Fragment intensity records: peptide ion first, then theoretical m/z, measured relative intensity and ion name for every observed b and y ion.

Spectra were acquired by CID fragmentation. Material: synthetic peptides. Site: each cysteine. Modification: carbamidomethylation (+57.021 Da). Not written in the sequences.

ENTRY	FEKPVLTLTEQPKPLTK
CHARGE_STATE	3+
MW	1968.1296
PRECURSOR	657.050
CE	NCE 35
MZ	I(rel)	annotation
782.969	10000	y14^2
847.017	2000	y15^2
577.843	1600	y10^2
683.445	1300	y6
628.366	1200	y11^2
458.297	600	y4
684.909	500	y12^2
714.419	400	b6
912.019	400	b16^2
940.546	400	y8
1041.594	400	y9
277.118	300	b2
502.266	300	b4
521.301	300	y9^2
815.466	300	b7
928.550	300	b8
342.226	200	y6^2
405.213	200	b3
579.824	200	b10^2
586.392	200	y5
601.334	200	b5
643.853	200	b11^2
734.443	200	y13^2
756.427	200	b13^2
811.504	200	y7
861.495	200	b15^2
1029.598	200	b9
1286.699	200	b11
406.255	100	y7^2
515.303	100	b9^2
1154.678	100	y10
1158.641	100	b10
1255.726	100	y11
//

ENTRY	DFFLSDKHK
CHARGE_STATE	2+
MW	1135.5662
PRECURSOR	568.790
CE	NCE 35
MZ	I(rel)	annotation
511.277	10000	y8^2
410.171	7334	b3
614.326	6665	y5
727.410	6665	y6
437.743	6001	y7^2
263.103	3999	b2
284.172	3999	y2
412.267	3999	y3
874.478	3999	y7
725.314	3333	b6
523.255	2666	b4
853.409	2000	b7
495.738	1333	b8^2
527.294	1333	y4
610.287	1333	b5
990.468	667	b8
//

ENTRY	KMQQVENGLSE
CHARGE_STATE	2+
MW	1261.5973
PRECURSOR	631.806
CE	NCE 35
MZ	I(rel)	annotation
1028.519	10000	b9
558.279	4700	b10^2
615.328	4099	b5
235.092	3799	y2
744.371	2600	b6
648.284	2200	y6
519.241	1500	y5
858.414	1300	b7
1115.551	1300	b10
747.352	1100	y7
514.763	1000	b9^2
516.260	800	b4
875.411	700	y8
915.435	700	b8
388.201	500	b3
405.198	400	y4
1003.469	400	y9
260.143	200	b2
348.177	200	y3
372.689	200	b6^2
458.221	100	b8^2
1134.510	100	y10
//

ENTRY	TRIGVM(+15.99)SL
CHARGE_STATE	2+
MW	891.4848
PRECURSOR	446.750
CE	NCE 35
MZ	I(rel)	annotation
674.365	10000	b6
381.202	8286	b7^2
635.343	6572	y6
219.134	6284	y2
428.262	5430	b4
527.330	4285	b5
258.156	3999	b2
761.397	3428	b7
366.169	3142	y3
371.240	1428	b3
337.686	857	b6^2
132.102	571	y1
522.259	571	y5
465.238	286	y4
//